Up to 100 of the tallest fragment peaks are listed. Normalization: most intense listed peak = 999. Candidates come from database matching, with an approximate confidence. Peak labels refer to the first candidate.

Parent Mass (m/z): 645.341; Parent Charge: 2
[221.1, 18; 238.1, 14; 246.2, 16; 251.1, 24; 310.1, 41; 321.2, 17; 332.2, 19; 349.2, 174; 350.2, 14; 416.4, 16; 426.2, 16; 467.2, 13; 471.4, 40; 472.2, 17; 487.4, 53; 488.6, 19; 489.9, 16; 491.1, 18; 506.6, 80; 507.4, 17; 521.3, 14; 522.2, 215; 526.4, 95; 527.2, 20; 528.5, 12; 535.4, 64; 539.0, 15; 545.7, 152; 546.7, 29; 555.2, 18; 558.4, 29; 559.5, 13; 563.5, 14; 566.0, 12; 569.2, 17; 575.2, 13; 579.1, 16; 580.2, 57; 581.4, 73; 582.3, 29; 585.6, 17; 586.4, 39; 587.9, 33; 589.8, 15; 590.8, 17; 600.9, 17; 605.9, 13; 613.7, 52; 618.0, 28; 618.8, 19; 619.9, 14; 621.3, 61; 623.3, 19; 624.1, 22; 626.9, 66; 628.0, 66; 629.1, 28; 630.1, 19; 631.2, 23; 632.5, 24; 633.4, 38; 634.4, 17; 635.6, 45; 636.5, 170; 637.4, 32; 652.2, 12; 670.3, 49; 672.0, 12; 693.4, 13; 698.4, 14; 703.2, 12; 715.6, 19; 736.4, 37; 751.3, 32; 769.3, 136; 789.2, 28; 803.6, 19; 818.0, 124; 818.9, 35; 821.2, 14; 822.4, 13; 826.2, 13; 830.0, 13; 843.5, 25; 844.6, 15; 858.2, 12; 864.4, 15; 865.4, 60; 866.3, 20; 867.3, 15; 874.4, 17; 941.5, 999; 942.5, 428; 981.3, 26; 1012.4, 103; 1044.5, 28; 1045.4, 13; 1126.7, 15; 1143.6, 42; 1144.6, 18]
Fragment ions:
m/z 487.4: y5+
m/z 586.4: y6+
m/z 941.5: y9+
m/z 471.4: y9++
m/z 535.4: y10++
m/z 349.2: b3+
m/z 1044.5: b10+
m/z 1143.6: b11+
m/z 526.4: y10-H2O++
m/z 636.5: p-H2O++
m/z 350.2: b3+ isotope
m/z 488.6: y5+ isotope
m/z 942.5: y9+ isotope
m/z 1045.4: b10+ isotope
m/z 1144.6: b11+ isotope
Call: YGQPEEVAGLVK - almost certain, 99%
Modifications: none
Matched intensity: 45%
Bond coverage: 6 of 11
From protein: 3-oxoacyl-[acyl-carrier-protein] reductase (KP509_14G057000, A0A8T2TC01)
Protein positions: 293-304
Species: Ceratopteris richardii
Precursor neutral mass: 1288.667 Da
Order not shown by the fragments: Y1-G2, P4-E6, A8-L10

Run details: Sample from Ceratopteris richardii. Proteolytic enzyme: trypsin. Mass spectrometer used: Orbitrap Fusion. The fragment scans are low resolution (about ±0.5 m/z).